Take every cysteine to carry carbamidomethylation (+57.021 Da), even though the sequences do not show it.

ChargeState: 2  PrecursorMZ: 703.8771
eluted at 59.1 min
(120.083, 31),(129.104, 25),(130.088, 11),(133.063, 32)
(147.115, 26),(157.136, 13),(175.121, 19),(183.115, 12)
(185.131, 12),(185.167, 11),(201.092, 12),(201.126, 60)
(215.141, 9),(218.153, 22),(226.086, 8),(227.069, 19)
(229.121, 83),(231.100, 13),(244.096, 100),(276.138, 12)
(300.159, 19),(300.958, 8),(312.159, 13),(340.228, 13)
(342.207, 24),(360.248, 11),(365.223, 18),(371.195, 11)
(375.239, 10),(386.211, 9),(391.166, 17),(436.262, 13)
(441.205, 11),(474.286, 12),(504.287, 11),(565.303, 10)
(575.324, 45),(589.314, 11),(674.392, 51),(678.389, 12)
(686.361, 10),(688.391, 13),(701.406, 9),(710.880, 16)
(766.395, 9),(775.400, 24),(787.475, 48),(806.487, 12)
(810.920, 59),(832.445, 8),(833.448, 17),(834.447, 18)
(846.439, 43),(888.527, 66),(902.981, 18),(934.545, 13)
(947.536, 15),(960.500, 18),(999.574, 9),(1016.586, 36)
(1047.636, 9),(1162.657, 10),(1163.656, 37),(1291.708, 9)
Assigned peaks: 244.10 b2, 888.53 y8, 674.39 y6, 787.48 y7, 575.32 y5, 1163.66 y10, 1016.59 y9, 120.08 immonium F, 175.12 y1, 300.16 int(VAE), 227.07 b2-NH3, 391.17 b3, 504.29 y4, 375.24 y3, 1291.71 y11, 226.09 b2-H2O
Assignment: DQFQTLVAEVTR [0.99]
Modifications: none; Monoisotopic mass: 1405.7201 Da; Precursor error: +13.9 ppm; Intensity explained: 38%; Species: Carnobacterium maltaromaticum; Observed mass: 1405.740 Da; Termini: one end was not made by the enzyme; Order not fixed by the main ion series: V10-T11

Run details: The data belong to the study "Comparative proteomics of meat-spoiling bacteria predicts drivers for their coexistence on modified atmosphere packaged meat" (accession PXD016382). Experimental condition: material: bacterial cells; medium: meat simulation medium; time: exponential growth phase. Digestion of the proteins employed trypsin. Mass spectrometer: Q Exactive HF-X. Fragmentation method: HCD.